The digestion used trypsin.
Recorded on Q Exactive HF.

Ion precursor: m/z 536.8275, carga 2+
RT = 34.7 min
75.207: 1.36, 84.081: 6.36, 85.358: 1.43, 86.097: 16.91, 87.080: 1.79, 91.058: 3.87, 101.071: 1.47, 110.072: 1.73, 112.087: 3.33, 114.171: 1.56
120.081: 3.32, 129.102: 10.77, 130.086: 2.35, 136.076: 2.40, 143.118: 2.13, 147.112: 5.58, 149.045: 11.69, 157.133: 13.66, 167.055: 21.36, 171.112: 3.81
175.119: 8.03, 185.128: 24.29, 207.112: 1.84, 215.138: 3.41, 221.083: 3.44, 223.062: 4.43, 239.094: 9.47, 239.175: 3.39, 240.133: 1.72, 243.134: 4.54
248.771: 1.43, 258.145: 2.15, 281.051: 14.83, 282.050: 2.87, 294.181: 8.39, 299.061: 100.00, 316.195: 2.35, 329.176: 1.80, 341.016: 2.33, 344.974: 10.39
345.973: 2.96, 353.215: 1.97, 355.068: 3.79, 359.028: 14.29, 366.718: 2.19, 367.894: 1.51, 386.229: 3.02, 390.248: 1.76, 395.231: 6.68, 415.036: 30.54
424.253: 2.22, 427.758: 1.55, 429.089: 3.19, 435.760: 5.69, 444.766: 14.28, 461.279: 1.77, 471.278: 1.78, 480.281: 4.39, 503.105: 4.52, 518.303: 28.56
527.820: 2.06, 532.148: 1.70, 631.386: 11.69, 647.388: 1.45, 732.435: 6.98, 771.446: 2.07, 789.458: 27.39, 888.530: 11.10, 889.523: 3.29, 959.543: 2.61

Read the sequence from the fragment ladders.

Neutral precursor mass: 1071.640 Da, from m/z 536.8275 at charge 2+.

y ladder, starting at 19.018 for water plus a proton, read from the C-terminus:
y1 175.119: +156.101 = R
y3 390.248: +215.129 = a gap (could be K + S, in either order)
y4 461.279: +71.031 = A
y5 518.303: +57.024 = G
y6 631.386: +113.083 = L/I
y7 732.435: +101.049 = T
y8 789.458: +57.023 = G
y9 888.530: +99.072 = V
Step from the last y ion to MH+: 184.12 = a gap (could be A + L/I, in either order)

These singly charged ions give only part of the sequence: [gap 184.12]VGTLGA[gap 215.129]R. Mass does not tell L from I, so L stands for either.

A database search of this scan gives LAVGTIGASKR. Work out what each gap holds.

LA accounts for the 184.12 gap (calc. 184.121).
SK accounts for the 215.129 gap (calc. 215.127).
Whole peptide: calculated 1071.640 Da, measured 1071.640.

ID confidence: 99%
Ion assignments:
* 84.081 = immonium K-NH3
* 86.097 = immonium L/I
* 112.087 = immonium R-NH3
* 157.133 = a2
* 175.119 = y1
* 185.128 = b2
* 240.133 = int. VGT-H2O
* 258.145 = int. VGT
* 316.195 = y6²⁺
* 366.718 = y7²⁺
* 386.229 = y8-H2O²⁺
* 390.248 = y3
* 395.231 = y8²⁺
* 424.253 = b5-H2O
* 435.760 = y9-H2O²⁺
* 444.766 = y9²⁺
* 461.279 = y4
* 471.278 = y10-H2O²⁺
* 480.281 = y10²⁺
* 518.303 = y5
* 527.820 = prec-H2O²⁺
* 631.386 = y6
* 732.435 = y7
* 771.446 = y8-H2O
* 789.458 = y8
* 888.530 = y9